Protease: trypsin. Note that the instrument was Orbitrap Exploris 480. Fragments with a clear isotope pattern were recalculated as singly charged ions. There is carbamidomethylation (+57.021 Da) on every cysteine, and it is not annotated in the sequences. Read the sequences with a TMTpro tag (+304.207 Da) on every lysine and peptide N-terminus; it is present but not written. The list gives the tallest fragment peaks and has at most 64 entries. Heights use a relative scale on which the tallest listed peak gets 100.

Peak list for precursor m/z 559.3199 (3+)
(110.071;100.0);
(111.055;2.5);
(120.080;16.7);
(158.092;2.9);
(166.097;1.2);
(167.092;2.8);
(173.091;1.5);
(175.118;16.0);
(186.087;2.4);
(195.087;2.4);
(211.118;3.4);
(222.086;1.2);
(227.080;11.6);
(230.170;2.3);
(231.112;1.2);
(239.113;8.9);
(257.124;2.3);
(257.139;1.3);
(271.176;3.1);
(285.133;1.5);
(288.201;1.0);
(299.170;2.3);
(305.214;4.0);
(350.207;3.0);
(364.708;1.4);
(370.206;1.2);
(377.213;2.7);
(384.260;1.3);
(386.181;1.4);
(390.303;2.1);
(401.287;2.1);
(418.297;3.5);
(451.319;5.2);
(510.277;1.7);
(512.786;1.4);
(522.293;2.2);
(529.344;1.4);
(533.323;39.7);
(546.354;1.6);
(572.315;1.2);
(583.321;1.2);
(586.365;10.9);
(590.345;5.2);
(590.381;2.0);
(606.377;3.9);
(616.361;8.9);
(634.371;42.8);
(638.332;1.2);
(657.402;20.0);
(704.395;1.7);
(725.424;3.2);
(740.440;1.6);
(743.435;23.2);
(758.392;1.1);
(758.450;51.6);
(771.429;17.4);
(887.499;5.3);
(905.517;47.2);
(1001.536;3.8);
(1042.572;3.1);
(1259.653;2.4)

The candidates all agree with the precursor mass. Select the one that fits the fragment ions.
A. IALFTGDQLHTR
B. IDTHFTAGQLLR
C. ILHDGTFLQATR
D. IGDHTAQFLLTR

B
Matched b and y ion counts: 2 for A, 16 for B, 2 for C and 3 for D.

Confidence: almost certain
Peak identities: 110.07 imm. H | 120.08 imm. F | 158.09 y1-17 | 173.09 int. TA | 175.12 y1 | 186.09 int. GQ | 211.12 int. TH-28 | 239.11 int. TH | 257.12 int. AGQ | 257.14 int. HF-28 | 271.18 y2-17 | 285.13 int. HF | 288.20 y2 | 299.17 int. GQL | 305.21 tag ion | 370.21 int. AGQL | 377.21 b4-18^2 | 384.26 y3-17 | 386.18 int. THF | 390.30 a1 | 401.29 y3 | 418.30 b1 | 510.28 b6^2 | 512.79 y9-18^2 | 529.34 y4 | 533.32 b2 | 572.32 y10^2 | 586.37 y5 | 606.38 a3 | 616.36 b3-18 | 634.37 b3 | 638.33 b9^2 | 657.40 y6 | 740.44 y7-18 | 743.44 a4 | 758.45 y7 | 771.43 b4 | 887.50 y8-18 | 905.52 y8 | 1001.54 b6-18 | 1042.57 y9